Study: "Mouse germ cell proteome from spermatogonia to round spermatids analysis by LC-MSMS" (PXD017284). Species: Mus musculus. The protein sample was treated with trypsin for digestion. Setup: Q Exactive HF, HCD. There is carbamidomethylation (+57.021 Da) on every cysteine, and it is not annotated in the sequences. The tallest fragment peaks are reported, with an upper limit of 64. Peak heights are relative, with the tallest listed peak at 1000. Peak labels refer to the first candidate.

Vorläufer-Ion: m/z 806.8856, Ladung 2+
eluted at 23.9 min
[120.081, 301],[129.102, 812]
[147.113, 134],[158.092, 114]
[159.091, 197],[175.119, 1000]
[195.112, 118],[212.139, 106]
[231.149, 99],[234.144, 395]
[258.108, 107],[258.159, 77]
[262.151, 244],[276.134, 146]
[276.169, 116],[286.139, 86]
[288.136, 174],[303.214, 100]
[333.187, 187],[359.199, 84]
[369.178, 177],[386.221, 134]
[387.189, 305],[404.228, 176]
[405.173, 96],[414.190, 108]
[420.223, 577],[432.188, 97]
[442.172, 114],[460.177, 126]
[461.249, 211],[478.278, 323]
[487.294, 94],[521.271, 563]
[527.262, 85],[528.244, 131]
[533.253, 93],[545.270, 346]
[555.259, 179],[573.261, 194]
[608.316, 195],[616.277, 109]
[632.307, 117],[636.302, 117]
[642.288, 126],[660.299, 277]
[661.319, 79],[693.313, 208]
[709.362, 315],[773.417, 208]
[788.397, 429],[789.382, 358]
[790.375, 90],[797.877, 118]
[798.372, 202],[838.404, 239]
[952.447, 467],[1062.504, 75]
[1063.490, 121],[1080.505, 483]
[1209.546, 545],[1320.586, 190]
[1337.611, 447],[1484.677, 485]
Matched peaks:
ion	m/z
imm F	120.081
y1-NH3	158.092
y1	175.119
internal-QE	258.108
b2-H2O	258.159
y2	262.151
internal-FQ	276.134
b2	276.169
y3	333.187
b3-H2O	386.221
b3	404.228
internal-FQE	405.173
y4	461.249
y5	608.316
y11-H2O++	660.299
y6	709.362
prec-H2O++	797.877
prec-NH3++	798.372
y7	838.404
y8	952.447
y9-H2O	1062.504
y9-NH3	1063.490
y9	1080.505
y10	1209.546
y11-NH3	1320.586
y11	1337.611
y12	1484.677
Proposed peptide: KFQEQNETFQASR (firm)
Modifications: none | Elemental formula: C69H105N21O24 | Monoisotopic mass: 1611.7641 Da | Intensity explained: 48% | Bonds covered: 12 of 12 | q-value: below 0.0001 | Organism: Mus musculus | Measured neutral mass: 1611.757 Da | Order taken from the database: none